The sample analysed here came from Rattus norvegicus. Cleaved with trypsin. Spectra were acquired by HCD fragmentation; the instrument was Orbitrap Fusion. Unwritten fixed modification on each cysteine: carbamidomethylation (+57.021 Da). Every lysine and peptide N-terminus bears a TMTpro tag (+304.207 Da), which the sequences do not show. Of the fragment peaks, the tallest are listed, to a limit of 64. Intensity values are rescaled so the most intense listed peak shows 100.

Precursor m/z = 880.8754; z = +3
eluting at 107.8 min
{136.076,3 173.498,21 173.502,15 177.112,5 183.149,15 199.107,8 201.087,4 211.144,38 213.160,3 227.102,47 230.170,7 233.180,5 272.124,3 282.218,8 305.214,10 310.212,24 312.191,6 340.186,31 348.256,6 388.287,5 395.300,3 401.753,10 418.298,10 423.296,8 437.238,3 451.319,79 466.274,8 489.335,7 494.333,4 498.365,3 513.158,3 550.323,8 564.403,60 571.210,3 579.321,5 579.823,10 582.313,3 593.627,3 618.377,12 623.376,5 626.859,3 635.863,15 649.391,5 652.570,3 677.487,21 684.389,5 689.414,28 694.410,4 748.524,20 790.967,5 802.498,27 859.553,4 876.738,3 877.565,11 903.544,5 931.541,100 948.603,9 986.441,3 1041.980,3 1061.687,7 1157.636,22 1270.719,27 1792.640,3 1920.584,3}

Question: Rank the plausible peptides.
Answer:
1. LAEALEPELPLVLAEAILK	very strong, 99%

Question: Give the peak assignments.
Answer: 931.541 b6; 451.319 y1; 564.403 y2; 227.102 int. EP; 211.144 int. LP; 340.186 int. LEP; 689.414 b4; 1270.719 b9; 802.498 b5; 310.212 int. PLV; 1157.636 b8; 677.487 y3; 748.524 y4; 183.149 int. LP-CO; 618.377 b3; 877.565 y5; 418.298 b1; 305.214 cleaved tag; 948.603 y6; 423.296 int. LPLV; 199.107 int. EP-CO; 550.323 int. PELPL; 489.335 b2; 1061.687 y7; 623.376 int. PLVLAE; 903.544 a6; 649.391 int. PELPLV; 494.333 int. PLVLA; 201.087 int. AE; 859.553 y5-H2O; 213.160 int. LV; 272.124 int. AEA; 437.238 int. PELP

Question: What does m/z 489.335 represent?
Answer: Ion: b2. m/z: 489.335. Corresponds to the first 2 residues (LA), charge 1+.

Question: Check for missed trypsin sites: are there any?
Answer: Missed cleavages: none.

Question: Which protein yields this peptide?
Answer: Selenoprotein O (Selenoo, B2GVA1), residues 392 to 410; the same sequence is also encoded elsewhere (other genes: 1).